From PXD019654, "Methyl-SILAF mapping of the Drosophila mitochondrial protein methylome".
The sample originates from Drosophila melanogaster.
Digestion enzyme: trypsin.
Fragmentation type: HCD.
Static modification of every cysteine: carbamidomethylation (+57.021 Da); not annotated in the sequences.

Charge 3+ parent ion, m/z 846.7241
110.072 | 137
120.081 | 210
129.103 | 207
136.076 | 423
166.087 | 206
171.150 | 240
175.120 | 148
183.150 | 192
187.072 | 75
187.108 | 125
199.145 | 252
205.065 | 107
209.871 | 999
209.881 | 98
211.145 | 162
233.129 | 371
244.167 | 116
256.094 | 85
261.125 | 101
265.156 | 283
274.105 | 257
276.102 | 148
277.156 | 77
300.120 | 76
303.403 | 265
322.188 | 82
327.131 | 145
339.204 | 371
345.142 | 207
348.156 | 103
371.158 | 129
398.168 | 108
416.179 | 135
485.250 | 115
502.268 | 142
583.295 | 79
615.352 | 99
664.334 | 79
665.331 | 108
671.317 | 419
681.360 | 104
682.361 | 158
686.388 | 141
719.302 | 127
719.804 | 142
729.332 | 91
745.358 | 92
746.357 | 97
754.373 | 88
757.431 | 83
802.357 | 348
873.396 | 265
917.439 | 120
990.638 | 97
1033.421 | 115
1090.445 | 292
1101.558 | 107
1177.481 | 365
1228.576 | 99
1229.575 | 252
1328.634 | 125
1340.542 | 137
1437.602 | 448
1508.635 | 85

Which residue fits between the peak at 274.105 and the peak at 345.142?
The gap amounts to 71.037; the matching residue is alanine (A) at residue mass 71.037.

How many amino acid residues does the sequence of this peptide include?
Its length is 23 residues.

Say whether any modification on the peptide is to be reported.
No, none.

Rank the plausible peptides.
ASDAAPLQYLAPYSGCAMGEYFR (confidence 99%)

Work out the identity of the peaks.
1437.60 -> y12, 136.08 -> Y immonium, 671.32 -> y5, 233.13 -> int. PY-28, 339.20 -> int. PLQ, 1177.48 -> y10, 802.36 -> y6, 1090.45 -> y9, 873.40 -> y7, 274.11 -> b3, 120.08 -> F immonium, 345.14 -> b4, 183.15 -> int. PL-28, 211.15 -> int. PL, 175.12 -> y1, 327.13 -> b4-18, 719.80 -> y12^2+ 13C, 502.27 -> int. PLQY, 686.39 -> int. PLQYLA, 1340.54 -> y11, 416.18 -> b5, 719.30 -> y12^2+, 917.44 -> b9, 485.25 -> y3, 1033.42 -> y8, 398.17 -> b5-18, 1101.56 -> b11, 348.16 -> int. PYS, 261.13 -> int. PY, 615.35 -> int. PLQYL, 754.37 -> b8, 1508.64 -> y13, 256.09 -> b3-18, 322.19 -> y2, 277.16 -> int. YL, 187.07 -> int. DA

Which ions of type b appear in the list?
b3, b4, b5, b8, b9 and b11.

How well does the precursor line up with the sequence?
Taking 846.7191 as the calculated m/z, the error equals +5.9 ppm.

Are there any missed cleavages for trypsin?
No missed sites.

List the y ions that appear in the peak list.
y1, y2, y3, y5, y6, y7, y8, y9, y10, y11, y12 and y13.